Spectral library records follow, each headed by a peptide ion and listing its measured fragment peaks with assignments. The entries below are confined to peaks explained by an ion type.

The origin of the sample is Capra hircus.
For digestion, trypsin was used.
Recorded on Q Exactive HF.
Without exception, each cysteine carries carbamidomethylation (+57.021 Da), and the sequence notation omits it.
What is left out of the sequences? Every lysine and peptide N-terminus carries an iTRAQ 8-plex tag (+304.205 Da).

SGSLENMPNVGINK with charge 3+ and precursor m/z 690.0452
102.055|94 imm(E)
104.053|368 imm(M)
184.108|130 internal-PN-CO
212.103|641 internal-PN
305.208|128 cleaved tag
311.171|111 internal-PNV
368.193|76 internal-PNVG
392.241|127 b1
449.262|76 b2
451.315|208 y1
518.283|143 b3-H2O
536.294|295 b3
565.357|424 y2
621.387|82 a4
631.369|69 b4-H2O
649.377|250 b4
678.443|102 y3
735.463|377 y4
750.425|62 a5
778.420|465 b5
834.534|98 y5
874.454|67 b6-H2O
892.463|1000 b6
995.512|129 a7
1023.505|326 b7
1045.622|106 y7
Confidence in the match: 0.99

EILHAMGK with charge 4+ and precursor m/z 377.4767
102.055|84 imm(E)
104.053|53 imm(M)
110.071|1000 imm(H)
181.109|42 internal-HA-CO
209.104|115 internal-HA
223.155|34 internal-LH-CO
251.151|61 internal-LH
322.188|49 internal-LHA
399.243|249 b4^2
434.253|307 b1
434.761|88 b5^2
508.342|45 y2
519.339|41 a2
547.337|268 b2
632.429|38 a3
660.420|437 b3
710.409|40 y4
Confidence in the match: 0.99

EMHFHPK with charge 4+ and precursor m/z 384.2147
102.055|55 imm(E)
104.053|94 imm(M)
110.071|1000 imm(H)
257.140|92 internal-HF-CO
269.107|52 internal-MH
274.687|97 y2^2
285.135|109 internal-HF
305.209|51 cleaved tag
351.679|40 b3^2
416.175|34 internal-MHF
434.251|203 b1
451.315|212 y1
537.297|30 a2
548.366|129 y2
565.292|149 b2
674.356|56 a3
702.353|68 b3
849.423|23 b4
Confidence in the match: 0.99

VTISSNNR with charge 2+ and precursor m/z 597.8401
112.087|147 imm(R-NH3)
158.093|88 y1-NH3
175.119|403 y1
272.137|148 y2-NH3
376.282|102 a1
386.177|98 y3-NH3
404.279|476 b1
490.238|158 y4
505.326|196 b2
577.270|305 y5
690.352|207 y6
791.402|1000 y7
Confidence in the match: 0.99

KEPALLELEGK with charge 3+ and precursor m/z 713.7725
305.209|265 cleaved tag
369.256|288 b1^2
433.777|669 b2^2
451.314|676 y1
482.303|209 b3^2
508.337|439 y2
517.823|1000 b4^2
574.365|763 b5^2
630.907|315 b6^2
637.381|291 y3
695.429|403 b7^2
737.507|175 b1
750.463|205 y4
866.552|217 b2
879.500|186 y5
Confidence in the match: 0.99

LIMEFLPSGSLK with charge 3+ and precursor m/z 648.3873
102.055|99 imm(E)
104.053|142 imm(M)
261.091|102 internal-ME
305.210|219 cleaved tag
418.294|1000 b1
531.376|484 b2
662.419|320 b3
791.457|827 b4
795.484|230 y5
892.537|241 y6
910.530|155 a5
938.528|266 b5
1051.612|113 b6
Confidence in the match: 0.99